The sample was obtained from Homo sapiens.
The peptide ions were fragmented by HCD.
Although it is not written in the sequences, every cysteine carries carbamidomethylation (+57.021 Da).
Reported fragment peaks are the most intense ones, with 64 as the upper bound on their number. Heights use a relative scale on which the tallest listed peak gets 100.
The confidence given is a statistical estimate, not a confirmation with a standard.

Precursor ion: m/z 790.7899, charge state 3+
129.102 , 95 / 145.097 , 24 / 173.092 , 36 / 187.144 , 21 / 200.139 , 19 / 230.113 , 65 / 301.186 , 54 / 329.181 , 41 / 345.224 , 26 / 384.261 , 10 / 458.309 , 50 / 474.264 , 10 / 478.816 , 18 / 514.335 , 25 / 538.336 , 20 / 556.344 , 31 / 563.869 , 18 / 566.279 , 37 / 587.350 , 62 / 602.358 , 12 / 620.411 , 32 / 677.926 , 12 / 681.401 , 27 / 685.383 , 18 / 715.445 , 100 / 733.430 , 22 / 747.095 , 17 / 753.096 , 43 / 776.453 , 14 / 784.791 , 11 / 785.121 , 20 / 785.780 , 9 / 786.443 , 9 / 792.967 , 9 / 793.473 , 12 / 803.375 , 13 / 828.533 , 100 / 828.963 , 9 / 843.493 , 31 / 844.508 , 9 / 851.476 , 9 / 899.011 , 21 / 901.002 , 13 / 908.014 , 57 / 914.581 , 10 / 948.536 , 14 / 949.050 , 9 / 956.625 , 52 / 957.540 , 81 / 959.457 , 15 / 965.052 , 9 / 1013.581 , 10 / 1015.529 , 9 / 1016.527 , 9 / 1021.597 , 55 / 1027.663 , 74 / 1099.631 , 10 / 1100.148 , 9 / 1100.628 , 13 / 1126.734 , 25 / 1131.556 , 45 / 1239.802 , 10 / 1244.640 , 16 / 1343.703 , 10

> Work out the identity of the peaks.
345.224 → y3
458.309 → y4
587.350 → y5
715.445 → y6
828.533 → y7
956.625 → y8
478.816 → y8++
1027.663 → y9
514.335 → y9++
1126.734 → y10
563.869 → y10++
1239.802 → y11
620.411 → y11++
677.926 → y12++
792.967 → y14++
843.493 → y15++
908.014 → y16++
957.540 → y17++
1021.597 → y18++
1099.631 → y20++
733.430 → y20+++
173.092 → b2
230.113 → b3
329.181 → b4
556.344 → b6
685.383 → b7
786.443 → b8
1016.527 → b10
1131.556 → b11
566.279 → b11++
1244.640 → b12
1343.703 → b13
1013.581 → b19++
899.011 → y16-H2O++
538.336 → b6-H2O
145.097 → a2
301.186 → a4
784.791 → p-H2O+++
785.121 → p-NH3+++
200.139 → int AK
384.261 → int GVKV
793.473 → y14++ isotope

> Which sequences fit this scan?
TAGVKVETTEDLVAKLKEIGRI (99%)